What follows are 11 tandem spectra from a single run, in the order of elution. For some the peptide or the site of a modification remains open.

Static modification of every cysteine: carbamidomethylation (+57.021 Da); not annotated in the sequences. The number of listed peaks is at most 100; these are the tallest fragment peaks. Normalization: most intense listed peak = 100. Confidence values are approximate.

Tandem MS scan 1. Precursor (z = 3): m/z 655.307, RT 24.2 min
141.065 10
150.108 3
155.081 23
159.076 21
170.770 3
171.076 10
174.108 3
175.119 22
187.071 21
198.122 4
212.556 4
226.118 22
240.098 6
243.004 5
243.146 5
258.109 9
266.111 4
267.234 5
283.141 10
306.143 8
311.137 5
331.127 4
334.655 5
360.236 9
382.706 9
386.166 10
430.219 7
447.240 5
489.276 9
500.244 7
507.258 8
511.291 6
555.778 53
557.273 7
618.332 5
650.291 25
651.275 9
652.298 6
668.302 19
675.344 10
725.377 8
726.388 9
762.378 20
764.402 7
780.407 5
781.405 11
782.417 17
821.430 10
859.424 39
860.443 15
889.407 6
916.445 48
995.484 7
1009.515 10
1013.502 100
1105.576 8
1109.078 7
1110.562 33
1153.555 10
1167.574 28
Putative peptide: GEP(+15.99)GSAGPQGPPGPSGEEGKR [moderate, 70%]; GEPGSAGP(+15.99)QGPPGPSGEEGKR [very weak, 5%]; something else [very weak, 25%]
Explained peaks for the first candidate: internal GP = 155.081, a2 = 159.076, internal P(+15.99)G = 171.076, y1 = 175.119, b2 = 187.071, internal PQ = 226.118, internal P(+15.99)GS-H2O = 240.098, internal P(+15.99)GS = 258.109, internal GPQ = 283.141, y3 = 360.236, internal P(+15.99)GSAG = 386.166, y8++ = 430.219, y4 = 489.276, y10++ = 507.258, y11++ = 555.778, y5 = 618.332, b8-H2O = 651.275, y6 = 675.344, y7 = 762.378, y8 = 859.424, y9 = 916.445, y10-H2O = 995.484, y10 = 1013.502, y11 = 1110.562, y12 = 1167.574

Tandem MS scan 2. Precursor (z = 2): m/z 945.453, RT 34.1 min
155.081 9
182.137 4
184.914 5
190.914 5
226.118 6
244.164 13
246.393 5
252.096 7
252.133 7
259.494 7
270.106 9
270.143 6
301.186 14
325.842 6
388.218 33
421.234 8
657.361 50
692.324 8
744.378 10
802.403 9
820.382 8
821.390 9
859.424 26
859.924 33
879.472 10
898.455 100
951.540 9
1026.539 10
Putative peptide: DGPPGPAGNTGAPGSP(+15.99)GVSGPK [very weak, 35%]; something else [moderate, 65%]
Explained peaks: internal GP = 155.081, internal GPA = 226.118, y2 = 244.164, b3-H2O = 252.096, internal GPP = 252.133, b3 = 270.106, internal P(+15.99)GV = 270.143, y3 = 301.186, y4 = 388.218, y7 = 657.361, y8 = 744.378, y20++ = 859.424, y20++ isotope = 859.924, y10 = 898.455

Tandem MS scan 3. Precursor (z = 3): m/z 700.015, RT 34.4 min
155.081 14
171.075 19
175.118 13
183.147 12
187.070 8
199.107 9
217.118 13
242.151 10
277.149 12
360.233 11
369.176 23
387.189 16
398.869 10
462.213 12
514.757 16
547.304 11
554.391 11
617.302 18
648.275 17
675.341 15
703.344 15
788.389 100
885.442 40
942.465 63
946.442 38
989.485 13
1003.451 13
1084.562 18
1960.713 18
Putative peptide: GEP(+15.99)GPHGIQGPIGPP(+15.99)GEEGKR [very weak, 35%]; something else [moderate, 65%]
Explained peaks: internal GP = 155.081, internal P(+15.99)G = 171.075, y1 = 175.118, b2 = 187.070, internal IQ = 242.151, y3 = 360.233, b7 = 648.275, y6 = 675.341, b15-H2O++ = 703.344, y7 = 788.389, y8 = 885.442, y9 = 942.465, b10 = 946.442

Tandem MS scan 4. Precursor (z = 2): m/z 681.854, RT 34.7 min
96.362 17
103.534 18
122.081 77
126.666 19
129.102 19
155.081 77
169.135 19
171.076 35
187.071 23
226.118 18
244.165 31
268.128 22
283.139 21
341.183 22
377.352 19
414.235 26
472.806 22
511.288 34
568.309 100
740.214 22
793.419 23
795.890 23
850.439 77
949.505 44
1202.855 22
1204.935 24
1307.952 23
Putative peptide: GEGGIVGPQGPP(+15.99)GPK [moderate, 70%]; something else [very weak, 30%]
Explained peaks: y1-H2O = 129.102, internal GP = 155.081, internal P(+15.99)G = 171.076, b2 = 187.071, internal PQ = 226.118, y2 = 244.165, internal GPP(+15.99) = 268.128, internal GPQ = 283.139, y4 = 414.235, y5 = 511.288, y6 = 568.309, y8 = 793.419, y9 = 850.439, y10 = 949.505

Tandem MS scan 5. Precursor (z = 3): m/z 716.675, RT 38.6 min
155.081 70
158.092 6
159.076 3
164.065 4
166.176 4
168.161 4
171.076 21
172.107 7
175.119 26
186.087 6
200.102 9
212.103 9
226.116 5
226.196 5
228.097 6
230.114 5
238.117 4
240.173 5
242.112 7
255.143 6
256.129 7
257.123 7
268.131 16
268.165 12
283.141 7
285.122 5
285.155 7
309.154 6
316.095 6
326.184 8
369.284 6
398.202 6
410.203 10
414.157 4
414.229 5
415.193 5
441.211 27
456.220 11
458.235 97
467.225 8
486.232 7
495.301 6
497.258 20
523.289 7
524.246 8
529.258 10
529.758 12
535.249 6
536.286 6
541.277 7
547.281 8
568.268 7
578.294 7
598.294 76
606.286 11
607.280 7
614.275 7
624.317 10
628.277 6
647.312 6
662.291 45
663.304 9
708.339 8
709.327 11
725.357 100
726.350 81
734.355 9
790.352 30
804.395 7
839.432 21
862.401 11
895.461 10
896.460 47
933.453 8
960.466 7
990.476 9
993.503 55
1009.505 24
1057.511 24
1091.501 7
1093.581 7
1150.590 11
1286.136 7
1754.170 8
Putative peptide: GAAGPP(+15.99)GPP(+15.99)GAAGTPGLQGM(+15.99)PGER [moderate, 65%]; something else [very weak, 35%]
Explained peaks: y1-NH3 = 158.092, a3 = 172.107, y1 = 175.119, b3 = 200.102, internal AGT-H2O = 212.103, internal AGP = 226.116, internal AGT = 230.114, internal GTP-H2O = 238.117, internal P(+15.99)GA = 242.112, internal GTP = 256.129, b4 = 257.123, internal GPP(+15.99) = 268.131, internal PGL = 268.165, internal PP(+15.99)GAA = 410.203, y4-NH3 = 441.211, y4 = 458.235, b6 = 467.225, y10-CH4SO++ = 497.258, b7 = 524.246, y10++ = 529.258, y10++ isotope = 529.758, internal PP(+15.99)GPP(+15.99)G = 535.249, y6-CH4SO = 598.294, y6 = 662.291, y7-CH4SO = 726.350, b9 = 734.355, y7 = 790.352, y8-CH4SO = 839.432, b11 = 862.401, y9-CH4SO = 896.460, b12 = 933.453, y9 = 960.466, b13 = 990.476, y10-CH4SO = 993.503, y10 = 1057.511, b14 = 1091.501

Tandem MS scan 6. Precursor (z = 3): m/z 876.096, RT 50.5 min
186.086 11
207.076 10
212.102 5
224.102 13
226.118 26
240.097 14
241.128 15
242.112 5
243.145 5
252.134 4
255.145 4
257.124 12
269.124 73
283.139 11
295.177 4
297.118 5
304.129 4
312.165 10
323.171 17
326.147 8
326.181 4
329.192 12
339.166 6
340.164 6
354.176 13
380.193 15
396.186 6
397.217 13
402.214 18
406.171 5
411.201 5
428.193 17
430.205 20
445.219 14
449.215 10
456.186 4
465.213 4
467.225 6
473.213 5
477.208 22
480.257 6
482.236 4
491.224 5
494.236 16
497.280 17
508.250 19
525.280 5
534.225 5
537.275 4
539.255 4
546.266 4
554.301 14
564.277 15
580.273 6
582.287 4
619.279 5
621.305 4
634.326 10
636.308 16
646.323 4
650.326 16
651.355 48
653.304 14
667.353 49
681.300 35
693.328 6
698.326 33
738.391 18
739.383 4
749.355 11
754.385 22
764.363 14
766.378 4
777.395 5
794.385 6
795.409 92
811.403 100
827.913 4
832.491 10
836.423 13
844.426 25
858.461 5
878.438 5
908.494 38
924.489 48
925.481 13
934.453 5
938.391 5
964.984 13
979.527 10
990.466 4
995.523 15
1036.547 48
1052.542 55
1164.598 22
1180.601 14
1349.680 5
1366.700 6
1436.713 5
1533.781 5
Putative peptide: not identified

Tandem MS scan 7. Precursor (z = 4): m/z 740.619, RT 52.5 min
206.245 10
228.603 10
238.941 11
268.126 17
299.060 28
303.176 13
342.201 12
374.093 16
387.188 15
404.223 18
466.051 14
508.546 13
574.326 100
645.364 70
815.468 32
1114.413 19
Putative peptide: GDAGQP(+15.99)GEKGSP(+15.99)GAQGPP(+15.99)GAP(+15.99)GPLGIAGITGAR [very weak, 25%]; something else [moderate, 75%]
Explained peaks: internal GPP(+15.99) = 268.126, y3 = 303.176, y4 = 404.223, y6 = 574.326, y7 = 645.364, y9 = 815.468

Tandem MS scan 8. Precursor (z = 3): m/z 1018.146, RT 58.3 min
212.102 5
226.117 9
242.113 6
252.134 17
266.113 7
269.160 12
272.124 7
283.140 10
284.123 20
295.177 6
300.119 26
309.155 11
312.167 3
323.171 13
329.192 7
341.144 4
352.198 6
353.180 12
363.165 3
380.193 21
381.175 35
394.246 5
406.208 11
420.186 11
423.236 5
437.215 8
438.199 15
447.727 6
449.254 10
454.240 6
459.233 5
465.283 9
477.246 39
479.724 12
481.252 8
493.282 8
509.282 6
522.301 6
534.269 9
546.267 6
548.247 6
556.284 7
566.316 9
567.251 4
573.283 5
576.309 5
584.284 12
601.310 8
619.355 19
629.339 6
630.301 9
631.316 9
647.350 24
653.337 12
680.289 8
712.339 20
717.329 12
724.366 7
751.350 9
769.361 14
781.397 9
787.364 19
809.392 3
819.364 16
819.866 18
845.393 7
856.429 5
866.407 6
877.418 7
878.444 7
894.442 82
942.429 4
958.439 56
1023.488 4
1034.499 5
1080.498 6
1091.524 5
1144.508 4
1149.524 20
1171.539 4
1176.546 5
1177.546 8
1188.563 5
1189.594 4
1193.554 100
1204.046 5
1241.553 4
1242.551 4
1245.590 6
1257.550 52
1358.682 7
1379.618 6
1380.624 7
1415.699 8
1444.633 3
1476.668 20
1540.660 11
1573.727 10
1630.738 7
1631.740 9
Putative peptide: GLPGPPGAPGPQGFQGPPGEP(+15.99)GEP(+15.99)GASGPM(+15.99)GPR [very weak, 25%]; GLPGPPGAPGPQGFQGPPGEP(+15.99)GEP(+15.99)GASGP(+15.99)MGPR [very weak, 10%]; something else [moderate, 65%]
Explained peaks for the first candidate: internal PGA = 226.117, internal P(+15.99)GA = 242.113, internal PGP = 252.134, internal PGE-H2O = 266.113, internal GPQ = 283.140, internal PGE = 284.123, internal GEP(+15.99) = 300.119, internal GPPG = 309.155, y3-NH3 = 312.167, internal PPGA = 323.171, y3 = 329.192, internal PGPQ = 380.193, internal PPGE = 381.175, internal PGPPG = 406.208, internal PGPQG = 437.215, y10-CH4SO++ = 447.727, internal PGPPGA = 477.246, y10++ = 479.724, y5-CH4SO = 509.282, y5 = 573.283, b7 = 576.309, internal PGPQGF = 584.284, a8 = 619.355, b8-H2O = 629.339, y6 = 630.301, b8 = 647.350, y7-CH4SO = 653.337, y7 = 717.329, y9-CH4SO = 781.397, y17-CH4SO++ = 787.364, y17++ = 819.364, y17++ isotope = 819.866, y9 = 845.393, y10-CH4SO = 894.442, y10 = 958.439, y11-CH4SO = 1023.488, y12-CH4SO = 1080.498, y12 = 1144.508, y13-CH4SO = 1193.554, y13 = 1257.550, b15 = 1358.682, y15-CH4SO = 1379.618, y15-CH4SO isotope = 1380.624, b16 = 1415.699, y16-CH4SO = 1476.668, y16 = 1540.660, y17-CH4SO = 1573.727, y18-CH4SO = 1630.738, y18-CH4SO isotope = 1631.740

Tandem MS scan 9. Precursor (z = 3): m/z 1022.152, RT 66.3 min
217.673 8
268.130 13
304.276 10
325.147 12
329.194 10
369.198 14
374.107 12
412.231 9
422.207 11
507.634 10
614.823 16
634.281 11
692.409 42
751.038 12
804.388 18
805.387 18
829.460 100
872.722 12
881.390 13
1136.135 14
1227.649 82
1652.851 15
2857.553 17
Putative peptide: GFP(+15.99)GP(+15.99)P(+15.99)GPDGLPGSMGPP(+15.99)GTPSVDHGFLVTR [very weak, 15%]; GFP(+15.99)GPP(+15.99)GPDGLP(+15.99)GSMGP(+15.99)PGTPSVDHGFLVTR [very weak, 15%]; something else [moderate, 70%]
Explained peaks for the first candidate: internal P(+15.99)GP = 268.130, y6 = 692.409, y7 = 829.460, y11 = 1227.649, y16 = 1652.851

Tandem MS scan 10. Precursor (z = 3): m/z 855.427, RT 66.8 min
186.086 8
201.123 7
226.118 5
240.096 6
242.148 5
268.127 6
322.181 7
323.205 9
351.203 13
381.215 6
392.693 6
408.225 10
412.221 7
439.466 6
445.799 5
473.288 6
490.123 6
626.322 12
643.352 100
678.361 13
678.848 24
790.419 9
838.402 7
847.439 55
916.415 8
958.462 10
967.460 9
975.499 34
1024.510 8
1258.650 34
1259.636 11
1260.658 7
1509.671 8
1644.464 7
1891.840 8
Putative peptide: GQPGPVGPQGYNGPP(+15.99)GLQGFP(+15.99)GLQGR [weak, 40%]; something else [weak, 60%]
Explained peaks: b2 = 186.086, internal QP = 226.118, internal LQ = 242.148, internal GPP(+15.99) = 268.127, y6++ = 322.181, internal PGPV = 351.203, internal PP(+15.99)GL = 381.215, internal PGPVG = 408.225, internal P(+15.99)GLQ = 412.221, y4 = 473.288, y6-NH3 = 626.322, y6 = 643.352, y13++ = 678.361, y7 = 790.419, y8 = 847.439, y9-NH3 = 958.462, y9 = 975.499, y12 = 1258.650

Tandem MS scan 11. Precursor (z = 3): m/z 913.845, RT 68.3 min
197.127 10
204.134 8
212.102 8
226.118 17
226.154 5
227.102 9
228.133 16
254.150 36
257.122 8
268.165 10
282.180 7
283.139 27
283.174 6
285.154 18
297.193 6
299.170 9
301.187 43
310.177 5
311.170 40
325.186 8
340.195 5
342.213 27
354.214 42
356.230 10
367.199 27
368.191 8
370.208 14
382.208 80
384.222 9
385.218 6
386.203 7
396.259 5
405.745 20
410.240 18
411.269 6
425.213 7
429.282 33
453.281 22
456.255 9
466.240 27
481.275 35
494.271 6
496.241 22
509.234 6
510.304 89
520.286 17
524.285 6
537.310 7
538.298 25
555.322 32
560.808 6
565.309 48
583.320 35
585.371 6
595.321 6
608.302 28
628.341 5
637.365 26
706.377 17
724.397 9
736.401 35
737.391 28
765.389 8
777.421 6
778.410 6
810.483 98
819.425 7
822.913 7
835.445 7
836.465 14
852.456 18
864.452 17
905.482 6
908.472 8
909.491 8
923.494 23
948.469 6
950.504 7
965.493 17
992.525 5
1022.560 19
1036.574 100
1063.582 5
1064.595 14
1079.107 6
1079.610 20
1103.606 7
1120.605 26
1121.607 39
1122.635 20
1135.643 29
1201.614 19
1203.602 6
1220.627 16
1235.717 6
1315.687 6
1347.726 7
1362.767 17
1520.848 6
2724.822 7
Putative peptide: AGAGLGGVPGVGGLGVSAGAVVPQ(+0.98)PGAGVKPGK [very strong, 98%]
Explained peaks: y2 = 204.134, internal PGA = 226.118, internal GLG = 228.133, internal GVP = 254.150, b4 = 257.122, internal PGAG = 283.139, y3-H2O = 283.174, internal GLGG = 285.154, internal GAGL = 299.170, y3 = 301.187, internal GGVP = 311.170, a5 = 342.213, internal AGVK = 356.230, internal PGVGG = 368.191, b5 = 370.208, internal PGAGV = 382.208, y9++ = 405.745, y4-H2O = 411.269, y4 = 429.282, b7-H2O = 466.240, internal PGVGGL = 481.275, internal PQ(+0.98)PGAG = 509.234, internal PGAGVK = 510.304, a8 = 555.322, b8-H2O = 565.309, b8 = 583.320, y6 = 585.371, b10 = 737.391, y9 = 810.483, b11 = 836.465, b13 = 950.504, y11 = 1036.574, b14 = 1063.582, y25++ = 1079.107, b15 = 1120.605, y12 = 1135.643, y15 = 1362.767, y17 = 1520.848

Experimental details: Species: Homo sapiens. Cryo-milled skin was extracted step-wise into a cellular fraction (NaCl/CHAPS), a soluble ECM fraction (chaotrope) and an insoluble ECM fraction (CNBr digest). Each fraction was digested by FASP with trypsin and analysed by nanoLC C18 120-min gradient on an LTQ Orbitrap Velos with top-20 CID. Sample conditions: material: skin, forearm (sun-exposed); extract: insoluble ECM fraction (CNBr digest). The proteins underwent trypsin digestion. Spectra were recorded on LTQ Orbitrap Velos using HCD fragmentation.